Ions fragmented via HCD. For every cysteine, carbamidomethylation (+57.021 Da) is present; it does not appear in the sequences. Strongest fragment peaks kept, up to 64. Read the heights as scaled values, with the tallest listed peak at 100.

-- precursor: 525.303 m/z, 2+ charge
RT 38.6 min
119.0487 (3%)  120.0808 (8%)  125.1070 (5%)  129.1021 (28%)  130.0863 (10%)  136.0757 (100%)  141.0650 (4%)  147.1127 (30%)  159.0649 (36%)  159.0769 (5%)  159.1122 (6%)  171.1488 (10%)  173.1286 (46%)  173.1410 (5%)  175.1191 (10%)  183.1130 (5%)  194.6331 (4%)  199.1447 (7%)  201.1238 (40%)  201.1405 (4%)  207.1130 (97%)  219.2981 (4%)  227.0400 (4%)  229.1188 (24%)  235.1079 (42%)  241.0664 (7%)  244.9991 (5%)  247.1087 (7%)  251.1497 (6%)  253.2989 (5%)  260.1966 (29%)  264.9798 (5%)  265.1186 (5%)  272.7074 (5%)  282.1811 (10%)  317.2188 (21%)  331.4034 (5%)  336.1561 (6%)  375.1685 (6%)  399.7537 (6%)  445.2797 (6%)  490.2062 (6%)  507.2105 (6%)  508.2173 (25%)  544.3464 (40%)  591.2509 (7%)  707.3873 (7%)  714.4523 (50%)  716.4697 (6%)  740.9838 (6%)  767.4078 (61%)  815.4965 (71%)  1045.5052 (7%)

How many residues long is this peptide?
The peptide has 10 residues.

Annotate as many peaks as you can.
[(129.10, "y1-H2O+"), (130.09, "y1-NH3+"), (136.08, "Imm-Y"), (141.07, "int TG-H2O"), (147.11, "y1+"), (159.08, "int TG"), (207.11, "a2+"), (235.11, "b2+"), (247.11, "int YT-H2O"), (260.20, "y2+"), (265.12, "int YT"), (317.22, "y3+"), (336.16, "b3+"), (375.17, "b4-H2O+"), (445.28, "y4+"), (544.35, "y5+"), (714.45, "y7+"), (815.50, "y8+")]

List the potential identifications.
AYTGIVQGLK (prob. 99%)

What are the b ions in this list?
b2 and b3.

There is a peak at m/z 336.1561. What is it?
mz=336.1561; ion=b3+; description=the first 3 residues (AYT), charge 1+

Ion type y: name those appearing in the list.
y1, y2, y3, y4, y5, y7 and y8.

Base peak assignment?
Assignment for m/z 136.0757: Imm-Y, i.e. the immonium ion of tyrosine.